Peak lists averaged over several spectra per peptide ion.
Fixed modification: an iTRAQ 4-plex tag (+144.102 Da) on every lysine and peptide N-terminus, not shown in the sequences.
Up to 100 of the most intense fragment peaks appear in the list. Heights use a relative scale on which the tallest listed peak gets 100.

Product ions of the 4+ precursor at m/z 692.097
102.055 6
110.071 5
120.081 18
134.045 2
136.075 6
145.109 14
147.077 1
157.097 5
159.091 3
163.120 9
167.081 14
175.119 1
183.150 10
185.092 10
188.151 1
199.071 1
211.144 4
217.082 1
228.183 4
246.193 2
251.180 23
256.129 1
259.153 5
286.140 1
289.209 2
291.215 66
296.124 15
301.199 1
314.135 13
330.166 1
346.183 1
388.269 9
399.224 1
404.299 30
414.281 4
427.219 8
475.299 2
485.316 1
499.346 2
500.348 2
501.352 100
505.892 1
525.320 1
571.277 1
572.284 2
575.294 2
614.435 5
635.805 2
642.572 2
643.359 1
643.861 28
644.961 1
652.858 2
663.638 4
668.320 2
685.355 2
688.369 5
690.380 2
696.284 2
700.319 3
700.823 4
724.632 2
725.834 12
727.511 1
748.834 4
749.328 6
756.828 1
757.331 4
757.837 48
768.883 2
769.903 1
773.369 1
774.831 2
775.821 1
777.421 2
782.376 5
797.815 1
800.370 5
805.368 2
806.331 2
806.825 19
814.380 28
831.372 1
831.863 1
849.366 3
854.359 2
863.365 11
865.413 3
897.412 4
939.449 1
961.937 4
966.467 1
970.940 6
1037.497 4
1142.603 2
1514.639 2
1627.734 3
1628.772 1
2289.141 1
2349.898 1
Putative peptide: NSYSGM[Oxidation]KS[Phospho]EEDIPSELIPLK, probability 70% or NSYS[Phospho]GM[Oxidation]KSEEDIPSELIPLK, probability 30%
Species: Mus musculus
Fragment ions (top candidate):
| m/z | ion |
|---|---|
| 102.055 | Imm-E |
| 136.075 | Imm-Y |
| 145.109 | cleaved tag |
| 157.097 | int. PS-CO |
| 167.081 | int. PS-H2O |
| 183.150 | int. IP-CO |
| 185.092 | int. PS |
| 199.071 | int. SE-H2O |
| 211.144 | int. IP |
| 217.082 | int. SE |
| 251.180 | y3++ |
| 259.153 | b1 |
| 291.215 | y1 |
| 296.124 | int. PSE-H2O |
| 314.135 | int. PSE |
| 330.166 | int. SEL |
| 346.183 | b2 |
| 404.299 | y2 |
| 427.219 | int. IPSE |
| 501.352 | y3 |
| 571.277 | b8-H3PO4++ |
| 614.435 | y4 |
| 635.805 | b9-H3PO4++ |
| 700.319 | b10-H3PO4++ |
| 700.823 | b10-H3PO4++ 13C |
| 757.837 | b11-H3PO4++ |
| 797.815 | b11-H2O++ |
| 806.825 | b11++ |
| 814.380 | b12-H3PO4++ |
| 854.359 | b12-H2O++ |
| 863.365 | b12++ |
| 970.940 | b15-H3PO4++ |

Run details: Taxonomy: Mus musculus. Fragmentation was done with HCD.